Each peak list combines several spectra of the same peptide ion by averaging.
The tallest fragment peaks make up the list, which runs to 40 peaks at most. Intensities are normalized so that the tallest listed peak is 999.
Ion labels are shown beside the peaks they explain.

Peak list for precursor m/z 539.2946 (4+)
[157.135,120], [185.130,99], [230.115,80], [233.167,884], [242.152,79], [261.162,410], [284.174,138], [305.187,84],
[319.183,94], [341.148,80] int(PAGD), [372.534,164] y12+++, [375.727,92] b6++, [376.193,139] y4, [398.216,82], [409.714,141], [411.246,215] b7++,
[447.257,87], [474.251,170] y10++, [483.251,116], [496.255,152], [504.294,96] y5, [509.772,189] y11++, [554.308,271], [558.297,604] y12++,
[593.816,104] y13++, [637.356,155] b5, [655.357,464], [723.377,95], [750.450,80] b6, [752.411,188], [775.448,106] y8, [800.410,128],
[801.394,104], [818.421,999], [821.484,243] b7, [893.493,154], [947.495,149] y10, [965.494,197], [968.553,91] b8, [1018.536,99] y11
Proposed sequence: FHRPVIAFAPAGDGTLKGSGR (99%)
Elemental formula: C97H152N30O26 | From protein: Single-stranded-DNA-specific exonuclease RecJ (recJ, P21893) | Residues: 381-401 | Order not shown by the fragments: F1-V5, G12-D13, G14-L16, G18-R21

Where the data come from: The sample comes from Escherichia coli. The fragmentation method was HCD.